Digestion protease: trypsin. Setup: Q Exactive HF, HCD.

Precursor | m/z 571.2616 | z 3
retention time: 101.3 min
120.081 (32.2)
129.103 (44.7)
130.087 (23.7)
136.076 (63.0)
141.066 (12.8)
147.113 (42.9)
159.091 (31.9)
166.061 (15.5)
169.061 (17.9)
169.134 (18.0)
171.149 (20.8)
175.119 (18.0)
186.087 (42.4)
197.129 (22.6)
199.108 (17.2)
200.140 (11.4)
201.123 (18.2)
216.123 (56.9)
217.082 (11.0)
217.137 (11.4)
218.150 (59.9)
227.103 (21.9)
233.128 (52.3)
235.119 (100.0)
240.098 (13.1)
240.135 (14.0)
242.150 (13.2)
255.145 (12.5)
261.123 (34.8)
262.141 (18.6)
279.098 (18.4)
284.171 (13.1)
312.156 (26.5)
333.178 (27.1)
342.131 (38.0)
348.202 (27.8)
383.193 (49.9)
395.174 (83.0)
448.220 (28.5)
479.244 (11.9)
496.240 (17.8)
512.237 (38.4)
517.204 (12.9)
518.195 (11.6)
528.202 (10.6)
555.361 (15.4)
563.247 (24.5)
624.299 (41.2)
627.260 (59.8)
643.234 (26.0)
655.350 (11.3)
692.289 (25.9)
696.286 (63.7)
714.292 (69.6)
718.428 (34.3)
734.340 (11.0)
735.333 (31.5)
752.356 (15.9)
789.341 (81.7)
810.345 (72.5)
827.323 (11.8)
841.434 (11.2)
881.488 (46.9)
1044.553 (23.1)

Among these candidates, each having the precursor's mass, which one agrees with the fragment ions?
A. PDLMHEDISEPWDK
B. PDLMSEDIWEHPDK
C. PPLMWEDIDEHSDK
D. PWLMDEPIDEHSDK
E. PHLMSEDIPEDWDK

Selected: E, PHLMSEDIPEDWDK. b and y ions that find a matching peak: 3 for A, 2 for B, 2 for C, 2 for D and 11 for E.

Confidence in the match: 0.99
Peak assignments:
235.119 b2
395.174 y6 2+
789.341 y6
810.345 b7
129.103 y1-H2O
147.113 y1
342.131 int. PED
159.091 Imm-W
448.220 y3
348.202 b3
643.234 int. PEDWD
692.289 y5
563.247 y4
130.087 y1-NH3
262.141 y2
479.244 b4